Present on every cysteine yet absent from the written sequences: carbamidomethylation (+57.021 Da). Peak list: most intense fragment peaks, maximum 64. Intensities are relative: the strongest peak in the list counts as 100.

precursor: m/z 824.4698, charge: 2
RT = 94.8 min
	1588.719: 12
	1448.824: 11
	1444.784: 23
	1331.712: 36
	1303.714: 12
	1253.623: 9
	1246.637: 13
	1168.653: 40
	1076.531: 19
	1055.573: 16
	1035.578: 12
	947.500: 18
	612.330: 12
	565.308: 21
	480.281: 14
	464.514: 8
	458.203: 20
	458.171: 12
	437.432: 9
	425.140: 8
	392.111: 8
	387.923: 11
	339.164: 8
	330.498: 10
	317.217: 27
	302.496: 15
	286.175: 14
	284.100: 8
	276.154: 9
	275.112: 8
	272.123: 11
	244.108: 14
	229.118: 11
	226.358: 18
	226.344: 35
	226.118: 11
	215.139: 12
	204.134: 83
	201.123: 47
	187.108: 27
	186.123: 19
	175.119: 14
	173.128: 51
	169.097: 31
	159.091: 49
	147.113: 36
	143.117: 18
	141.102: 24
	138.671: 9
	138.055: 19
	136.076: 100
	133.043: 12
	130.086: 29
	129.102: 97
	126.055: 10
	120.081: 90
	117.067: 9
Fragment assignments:
m/z 147.113: y1
m/z 204.134: y2
m/z 317.217: y3
m/z 480.281: y4
m/z 201.123: b2
m/z 1055.573: b9
m/z 1168.653: b10
m/z 1331.712: b11
m/z 129.102: y1-H2O
m/z 130.086: y1-NH3
m/z 186.123: y2-H2O
m/z 187.108: y2-NH3
m/z 173.128: a2
m/z 1303.714: a11
m/z 136.076: imm(Y)
Peptide: TVIDEIRDLLYIGK
Certainty: fairly high, 90%
Molecular formula: C75H126N18O23 | Precursor error: +0.4 ppm | Explained intensity: 48% | Bonds covered: 6 of 13 | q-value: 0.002 | Precursor neutral mass: 1646.925 Da | Stretches of unproven order: T1-V2, I3-L9

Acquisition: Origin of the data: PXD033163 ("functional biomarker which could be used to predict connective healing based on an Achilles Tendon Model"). The biological material was derived from Homo sapiens. Sample details: material: Achilles tendon biopsy; clinical group: acute Achilles tendon rupture; method: C18 nanoLC, Q Exactive HF, data-dependent HCD. Proteins were proteolysed with trypsin. Fragmentation: HCD.